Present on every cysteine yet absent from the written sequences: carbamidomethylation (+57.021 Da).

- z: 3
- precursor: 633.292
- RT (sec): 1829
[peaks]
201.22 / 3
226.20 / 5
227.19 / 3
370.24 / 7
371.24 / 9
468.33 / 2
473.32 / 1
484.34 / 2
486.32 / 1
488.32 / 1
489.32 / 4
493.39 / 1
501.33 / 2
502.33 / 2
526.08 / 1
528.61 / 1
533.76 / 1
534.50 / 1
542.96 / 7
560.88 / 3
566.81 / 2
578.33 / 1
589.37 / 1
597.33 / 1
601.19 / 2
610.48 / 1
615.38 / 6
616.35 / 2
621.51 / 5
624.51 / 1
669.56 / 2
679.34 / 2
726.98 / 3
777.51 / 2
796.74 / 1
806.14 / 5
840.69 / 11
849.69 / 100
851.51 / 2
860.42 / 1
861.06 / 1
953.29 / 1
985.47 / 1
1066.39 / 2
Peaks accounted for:
y13++	726.98
y15++	806.14
y16++	849.69
b2+	201.22
y16-H2O++	840.69
b10-H2O++	501.33
b17-H2O++	851.51
Candidate sequences:
- TVSGTDCVAKEATEAAKC: very strong, 99%
Mods: only the fixed ones; Cleavages seen: 3 of 17; Protein match: Alpha-2-HS-glycoprotein (AHSG, P02765); Position in protein: 202-219; Neutral mass: 1896.854 Da; Termini: one end was not made by the enzyme; Residues whose order the peaks leave open: T1-V2, G4-T5, D6-C18

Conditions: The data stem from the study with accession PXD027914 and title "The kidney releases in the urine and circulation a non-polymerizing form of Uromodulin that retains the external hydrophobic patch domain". The sample was prepared from Homo sapiens. Recorded for this sample: method: Orbitrap Fusion Lumos, chymotrypsin digest, CID. Enzymatic digestion was performed using chymotrypsin. Peptides were fragmented with CID. Fragment m/z values are accurate only to about 0.5.